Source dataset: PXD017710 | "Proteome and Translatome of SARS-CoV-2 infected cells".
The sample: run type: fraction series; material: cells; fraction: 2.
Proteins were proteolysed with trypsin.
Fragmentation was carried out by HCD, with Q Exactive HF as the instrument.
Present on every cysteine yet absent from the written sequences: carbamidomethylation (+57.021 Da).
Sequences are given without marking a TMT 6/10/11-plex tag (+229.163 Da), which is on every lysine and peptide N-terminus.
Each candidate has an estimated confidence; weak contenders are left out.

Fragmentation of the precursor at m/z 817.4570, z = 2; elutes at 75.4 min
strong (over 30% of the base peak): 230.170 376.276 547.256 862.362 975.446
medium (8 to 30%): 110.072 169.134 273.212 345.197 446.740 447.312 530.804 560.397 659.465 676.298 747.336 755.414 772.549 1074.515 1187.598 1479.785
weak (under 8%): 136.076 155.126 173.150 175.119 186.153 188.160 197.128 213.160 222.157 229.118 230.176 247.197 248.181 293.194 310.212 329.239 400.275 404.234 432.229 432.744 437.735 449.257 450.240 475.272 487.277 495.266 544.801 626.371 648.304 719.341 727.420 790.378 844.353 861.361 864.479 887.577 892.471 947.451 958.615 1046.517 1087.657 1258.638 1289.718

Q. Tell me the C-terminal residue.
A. Lysine, written K.

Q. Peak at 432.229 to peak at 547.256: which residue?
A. The step is 115.027; aspartate (D) has residue mass 115.027 and matches it.

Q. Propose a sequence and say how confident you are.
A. DSDEADLVLAK
Assignment confidence: firm

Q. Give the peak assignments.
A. 376.276 y1 +K | 447.312 y2 +A | 560.397 y3 +L | 659.465 y4 +V | 772.549 y5 +L | 887.577 y6 +D | 958.615 y7 +A | 1087.657 y8 +E | 1289.718 y10 +SD | 345.197 b1 +D | 432.229 b2 +S | 547.256 b3 +D | 676.298 b4 +E | 747.336 b5 +A | 862.362 b6 +D | 975.446 b7 +L | 1074.515 b8 +V | 1187.598 b9 +L | 1258.638 b10 +A | 844.353 b6-H2O | 404.234 a2 | 648.304 a4 | 719.341 a5 | 947.451 a7 | 1046.517 a8 | 213.160 int(LV) | 229.118 int(DL) | 230.170 cleaved tag